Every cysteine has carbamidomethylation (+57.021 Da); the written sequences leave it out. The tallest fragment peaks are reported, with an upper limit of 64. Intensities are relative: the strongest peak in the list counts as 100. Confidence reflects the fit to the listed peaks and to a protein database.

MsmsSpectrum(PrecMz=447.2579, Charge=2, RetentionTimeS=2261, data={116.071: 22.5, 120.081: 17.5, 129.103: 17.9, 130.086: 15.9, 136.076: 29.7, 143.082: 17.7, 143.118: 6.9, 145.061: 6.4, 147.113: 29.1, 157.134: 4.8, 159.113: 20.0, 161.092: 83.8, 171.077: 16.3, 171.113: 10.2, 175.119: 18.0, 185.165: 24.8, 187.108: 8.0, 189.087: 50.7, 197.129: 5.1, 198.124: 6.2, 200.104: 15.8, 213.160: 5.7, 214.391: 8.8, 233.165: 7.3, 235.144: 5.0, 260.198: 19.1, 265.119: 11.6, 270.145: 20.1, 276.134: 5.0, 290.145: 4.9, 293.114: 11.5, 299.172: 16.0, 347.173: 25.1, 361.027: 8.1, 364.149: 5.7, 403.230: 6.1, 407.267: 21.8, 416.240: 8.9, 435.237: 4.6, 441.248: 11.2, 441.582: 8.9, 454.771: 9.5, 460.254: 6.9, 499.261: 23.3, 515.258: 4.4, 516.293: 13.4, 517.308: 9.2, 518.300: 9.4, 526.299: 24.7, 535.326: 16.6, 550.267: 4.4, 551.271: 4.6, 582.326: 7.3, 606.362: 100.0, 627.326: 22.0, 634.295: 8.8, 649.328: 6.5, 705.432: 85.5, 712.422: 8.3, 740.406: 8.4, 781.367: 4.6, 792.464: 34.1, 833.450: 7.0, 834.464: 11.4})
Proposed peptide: TSVAQFIK
Assignment confidence: very strong
PTMs: none
Calculated monoisotopic mass: 892.5018 Da
Precursor error: -0.6 ppm
Cleavages seen: 7 of 7
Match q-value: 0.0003
Assignments: 120.08 [immonium F], 129.10 [y1-H2O], 130.09 [y1-NH3], 143.12 [internal VA-CO], 147.11 [y1], 159.11 [internal SV-CO], 161.09 [a2], 171.08 [b2-H2O], 171.11 [internal VA], 187.11 [internal SV], 189.09 [b2], 200.10 [internal AQ], 260.20 [y2], 270.15 [b3-H2O], 276.13 [internal QF], 299.17 [internal VAQ], 347.17 [internal AQF], 407.27 [y3], 460.25 [internal AQFI], 518.30 [y4-NH3], 535.33 [y4], 606.36 [y5], 705.43 [y6], 792.46 [y7]

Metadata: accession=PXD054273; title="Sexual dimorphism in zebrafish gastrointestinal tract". The material is from Danio rerio. Recorded for this sample: material: gastrointestinal tract. The protein sample was treated with trypsin for digestion. MS/MS on Q Exactive HF, fragmentation by HCD.